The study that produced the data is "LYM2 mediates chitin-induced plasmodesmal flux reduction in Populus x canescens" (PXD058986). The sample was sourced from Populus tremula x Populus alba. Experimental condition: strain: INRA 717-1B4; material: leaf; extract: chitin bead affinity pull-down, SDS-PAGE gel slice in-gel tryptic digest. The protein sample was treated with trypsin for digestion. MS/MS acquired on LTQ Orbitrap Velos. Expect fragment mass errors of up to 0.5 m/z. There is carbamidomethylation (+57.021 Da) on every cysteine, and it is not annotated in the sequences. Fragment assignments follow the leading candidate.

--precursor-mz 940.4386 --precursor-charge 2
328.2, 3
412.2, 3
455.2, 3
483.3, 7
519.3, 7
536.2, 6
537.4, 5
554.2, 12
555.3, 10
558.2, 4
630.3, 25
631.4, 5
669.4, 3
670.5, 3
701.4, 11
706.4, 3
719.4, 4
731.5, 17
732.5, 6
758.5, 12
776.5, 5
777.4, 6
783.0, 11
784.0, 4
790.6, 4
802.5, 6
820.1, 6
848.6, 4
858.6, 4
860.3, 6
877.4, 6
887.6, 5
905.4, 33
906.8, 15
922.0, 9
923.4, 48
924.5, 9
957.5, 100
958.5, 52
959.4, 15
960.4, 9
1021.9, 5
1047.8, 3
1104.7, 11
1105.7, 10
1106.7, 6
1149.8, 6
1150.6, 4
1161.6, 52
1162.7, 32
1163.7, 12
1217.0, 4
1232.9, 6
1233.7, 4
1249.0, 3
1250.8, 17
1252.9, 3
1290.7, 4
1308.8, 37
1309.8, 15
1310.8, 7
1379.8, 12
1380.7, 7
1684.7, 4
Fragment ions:
- y6, 630.3
- y7 +T, 731.5
- y8 +E, 860.3
- y9 +P, 957.5
- y10 +F, 1104.7
- y11 +G, 1161.6
- y12 +F, 1308.8
- y13 +A, 1379.8
- y16 2+ +GGA, 783.0
- b8, 719.4
- b9 +G, 776.5
- b10 +F, 923.4
- b12 +PE, 1149.8
- b13 +T, 1250.8
- y12-H2O, 1290.7
- b5-H2O, 412.2
- b6-H2O, 483.3
- b7-H2O, 554.2
- b8-H2O, 701.4
- b9-H2O, 758.5
- b10-H2O, 905.4
- y6 iso1, 631.4
- y7 iso1, 732.5
- b10 iso1, 924.5
- y9 iso1, 958.5
- y10 iso1, 1105.7
- b12 iso1, 1150.6
- y11 iso1, 1162.7
- y12 iso1, 1309.8
- y13 iso1, 1380.7
Proposed sequence: SIDGGAAFGFPETPEDAAK, probability 99%
Chemical formula: C83H122N20O30
Calculated mass: 1878.8636 Da
Share of listed intensity explained: 74%
Bond coverage: 9 of 18
Precursor neutral mass: 1878.863 Da